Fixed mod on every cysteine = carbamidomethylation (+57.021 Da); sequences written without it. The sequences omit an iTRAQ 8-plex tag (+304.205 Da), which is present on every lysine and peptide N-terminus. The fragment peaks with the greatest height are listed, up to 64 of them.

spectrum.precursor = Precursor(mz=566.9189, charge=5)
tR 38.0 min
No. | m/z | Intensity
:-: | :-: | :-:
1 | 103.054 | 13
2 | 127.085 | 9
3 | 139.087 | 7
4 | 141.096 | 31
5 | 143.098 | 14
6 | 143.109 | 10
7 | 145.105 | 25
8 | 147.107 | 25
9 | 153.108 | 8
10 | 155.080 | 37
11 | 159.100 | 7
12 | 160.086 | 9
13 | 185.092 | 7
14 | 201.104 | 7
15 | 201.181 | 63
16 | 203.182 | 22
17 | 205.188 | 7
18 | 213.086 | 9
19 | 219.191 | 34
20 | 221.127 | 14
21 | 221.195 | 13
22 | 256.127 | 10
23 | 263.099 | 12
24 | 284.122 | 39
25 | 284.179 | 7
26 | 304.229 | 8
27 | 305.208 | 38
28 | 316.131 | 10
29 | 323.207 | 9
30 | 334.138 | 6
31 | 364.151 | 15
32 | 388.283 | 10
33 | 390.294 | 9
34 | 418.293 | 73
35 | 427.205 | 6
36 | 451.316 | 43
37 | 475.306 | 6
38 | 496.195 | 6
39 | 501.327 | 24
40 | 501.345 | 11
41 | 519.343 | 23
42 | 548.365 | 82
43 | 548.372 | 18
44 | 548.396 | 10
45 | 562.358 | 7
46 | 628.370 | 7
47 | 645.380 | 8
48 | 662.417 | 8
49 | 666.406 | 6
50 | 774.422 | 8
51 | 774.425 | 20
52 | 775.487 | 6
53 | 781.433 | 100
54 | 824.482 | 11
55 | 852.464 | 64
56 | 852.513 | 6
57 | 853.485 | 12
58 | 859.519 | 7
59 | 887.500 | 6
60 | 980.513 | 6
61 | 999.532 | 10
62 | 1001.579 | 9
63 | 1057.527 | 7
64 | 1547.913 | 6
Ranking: {"ITFDAFPGEPDKELNPK": "secure, 99%"}
Matched intensity: 42% | Cleavages seen: 10 of 16 | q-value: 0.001 | Source protein: Aminoacyl tRNA synthase complex-interacting multifunctional protein 1 (Aimp1, P31230) | Protein positions: 249-265 | Measured neutral mass: 2829.558 Da | Residues the ladder does not order: P7-E13
Peak labels:
451.32: y1
548.37: y2
662.42: y3
775.49: y4
418.29: b1
519.34: b2
666.41: b3
781.43: b4
852.46: b5
999.53: b6
645.38: y3-NH3
887.50: y5-NH3
501.33: b2-H2O
390.29: a1
284.12: int PGE
334.14: int FDA
774.42: int EPDK
305.21: tag ion

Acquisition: The specimen is from Mus musculus. Cell pellets after 24 h inhibitor or DMSO treatment; tryptic digestion, iTRAQ 8-plex labelling, peptide fractionation, LC-MS/MS on TripleTOF 5600, quantification with ProteinPilot. Conditions of this sample: material: cultured fibroblast cells; time: 24 h treatment; medium: DMEM with 10% fetal bovine serum; mixed in run: normal NIH-3T3 and Ras-transformed NIH-3T3 cells treated with vehicle (DMSO), geldanamycin, PU-H71 or pochoxime A. Digested with trypsin. Spectrometer: TripleTOF 5600.